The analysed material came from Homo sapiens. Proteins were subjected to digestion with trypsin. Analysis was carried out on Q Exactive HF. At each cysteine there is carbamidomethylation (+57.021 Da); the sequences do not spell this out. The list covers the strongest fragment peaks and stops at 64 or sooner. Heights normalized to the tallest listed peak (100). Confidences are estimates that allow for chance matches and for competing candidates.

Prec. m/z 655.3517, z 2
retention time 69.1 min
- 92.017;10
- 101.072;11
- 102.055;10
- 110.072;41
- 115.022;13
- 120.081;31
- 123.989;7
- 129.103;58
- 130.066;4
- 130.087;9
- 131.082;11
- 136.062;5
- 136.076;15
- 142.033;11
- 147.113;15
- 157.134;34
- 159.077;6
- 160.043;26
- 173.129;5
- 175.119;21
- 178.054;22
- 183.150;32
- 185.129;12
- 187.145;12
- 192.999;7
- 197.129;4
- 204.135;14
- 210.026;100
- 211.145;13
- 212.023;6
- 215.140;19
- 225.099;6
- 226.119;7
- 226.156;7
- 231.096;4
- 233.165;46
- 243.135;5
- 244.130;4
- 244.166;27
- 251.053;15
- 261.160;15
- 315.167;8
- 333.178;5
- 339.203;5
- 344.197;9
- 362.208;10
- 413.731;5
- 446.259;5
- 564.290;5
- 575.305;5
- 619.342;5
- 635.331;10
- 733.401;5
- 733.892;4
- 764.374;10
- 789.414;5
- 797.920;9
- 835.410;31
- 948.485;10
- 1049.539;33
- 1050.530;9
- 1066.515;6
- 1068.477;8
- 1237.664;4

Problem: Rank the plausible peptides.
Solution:
1. FITLAEACTKR	high, 99%

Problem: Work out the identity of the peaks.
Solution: y1 175.119; y4 564.290; y5 635.331; y6 764.374; y7 835.410; y8 948.485; y9 1049.539; b2 261.160; b3 362.208; b3-H2O 344.197; a2 233.165; imm E 102.055; imm F 120.081

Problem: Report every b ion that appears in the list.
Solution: b2 and b3.

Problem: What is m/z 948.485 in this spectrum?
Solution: m/z: 948.485 | Ion: y8 | Description: the last 8 residues (LAEACTKR), charge 1+